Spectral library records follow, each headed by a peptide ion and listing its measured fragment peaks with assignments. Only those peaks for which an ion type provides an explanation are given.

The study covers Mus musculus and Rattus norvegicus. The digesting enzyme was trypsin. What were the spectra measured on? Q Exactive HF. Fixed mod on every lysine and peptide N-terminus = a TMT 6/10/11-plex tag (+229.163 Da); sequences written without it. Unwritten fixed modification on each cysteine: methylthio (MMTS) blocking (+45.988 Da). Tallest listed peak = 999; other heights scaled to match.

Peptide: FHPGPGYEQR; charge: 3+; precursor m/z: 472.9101
110.07	650	immonium H
112.09	51	immonium R-NH3
136.07	255	immonium Y
155.08	213	int. PG
158.09	82	y1-NH3
175.12	235	y1
212.10	60	int. GPG
230.17	999	cleaved tag
257.65	48	b2²⁺
286.15	43	y2-NH3
303.18	191	y2
334.69	85	b4²⁺
349.24	305	a1
375.18	225	y6²⁺
377.24	542	b1
452.22	119	y8²⁺
486.30	287	a2
514.29	679	b2
595.28	62	y4
652.30	190	y5
749.35	329	y6
806.37	329	y7
903.43	40	y8
Reliability: 0.99

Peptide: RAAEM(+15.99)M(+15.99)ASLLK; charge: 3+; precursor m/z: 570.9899
193.64	46	b1²⁺
230.17	310	cleaved tag
329.19	159	b4²⁺
376.27	295	y1
386.27	43	b1
440.28	119	b2-NH3
489.36	273	y2
511.32	99	b3-NH3
549.66	999	precursor-CH4SO³⁺
602.44	112	y3
640.36	111	b4-NH3
657.38	68	b4
689.47	132	y4
Reliability: 0.99

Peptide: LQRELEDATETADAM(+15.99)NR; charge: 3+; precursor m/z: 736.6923
112.09	42	immonium R-NH3
158.09	64	y1-NH3
175.12	154	y1
230.17	866	cleaved tag
272.13	43	y2-NH3
314.21	63	b3²⁺
315.26	145	a1
343.25	178	b1
443.23	188	y4-CH4SO
471.31	60	b2
499.79	94	b6²⁺
507.23	42	y4
557.31	391	b7²⁺
643.35	53	b9²⁺
707.87	96	b10²⁺
715.36	999	precursor-CH4SO³⁺
739.42	117	b4-NH3
851.43	141	b13²⁺
852.51	39	b5-NH3
1031.47	103	y10-CH4SO
Reliability: 0.99

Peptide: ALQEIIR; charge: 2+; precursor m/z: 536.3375
158.09	189	y1-NH3
175.12	510	y1
230.17	999	cleaved tag
242.15	99	int. LQ
258.11	108	int. QE
271.17	128	y2-NH3
273.21	168	a1
301.21	444	b1
386.29	99	a2
401.28	183	y3
414.29	295	b2
542.35	346	b3
643.39	94	a4
671.39	414	b4
771.47	132	y6
784.47	345	b5
897.55	108	b6
Reliability: 0.95